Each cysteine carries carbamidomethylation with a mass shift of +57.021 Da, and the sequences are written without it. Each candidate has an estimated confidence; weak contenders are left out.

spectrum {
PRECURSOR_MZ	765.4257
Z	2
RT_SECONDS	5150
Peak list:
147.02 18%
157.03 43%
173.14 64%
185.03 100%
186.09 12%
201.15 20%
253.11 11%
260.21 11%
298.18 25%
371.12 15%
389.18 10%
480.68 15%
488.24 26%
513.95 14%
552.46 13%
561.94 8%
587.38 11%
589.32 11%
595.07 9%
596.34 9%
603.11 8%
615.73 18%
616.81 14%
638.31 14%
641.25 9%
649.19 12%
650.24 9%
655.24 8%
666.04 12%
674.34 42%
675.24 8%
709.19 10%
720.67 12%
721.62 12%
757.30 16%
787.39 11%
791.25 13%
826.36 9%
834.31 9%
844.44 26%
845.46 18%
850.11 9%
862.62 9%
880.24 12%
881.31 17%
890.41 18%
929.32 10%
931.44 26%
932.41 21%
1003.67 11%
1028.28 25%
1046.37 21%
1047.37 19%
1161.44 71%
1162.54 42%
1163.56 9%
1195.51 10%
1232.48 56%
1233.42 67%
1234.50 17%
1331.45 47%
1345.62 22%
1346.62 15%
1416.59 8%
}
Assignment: IAIADDSGLSVDILK [very strong]
Formula: C67H116N16O24
Calculated mass: 1528.8348 Da
Precursor mass error: +1.3 ppm
Explained intensity: 45%
Bonds covered: 13 of 14
From protein: Multifunctional fusion protein (rph, D6GPS1)
Species: Filifactor alocis
Precursor neutral mass: 1528.837 Da
Fragment ions:
185.03  b2
1161.44  y11
1232.48  y12
157.03  a2
1162.54  y11 iso1
674.34  y6
931.44  y9
844.44  y8
488.24  y4
298.18  b3
1345.62  y13
1046.37  y10
147.02  y1
1346.62  y13 iso1
587.38  y5
787.39  y7
260.21  y2
1416.59  y14
675.24  y6 iso1

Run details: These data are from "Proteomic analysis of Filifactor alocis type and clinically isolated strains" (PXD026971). The sample was prepared from Filifactor alocis. The study compares the whole proteomes of a Filifactor alocis reference strain and nine clinical oral isolates by label-free quantification, in triplicate cultures per strain. Strains carrying the RTX toxin gene ftxA are compared with strains lacking it. Conditions of this sample: material: cells; medium: fastidious anaerobe agar; time: 3 days; extract: tryptic digest (PreOmics iST). Digestion was done with trypsin. Precursors were fragmented using HCD; instrument: Orbitrap Fusion. Fragment masses are of low resolution, good to about 0.5 m/z.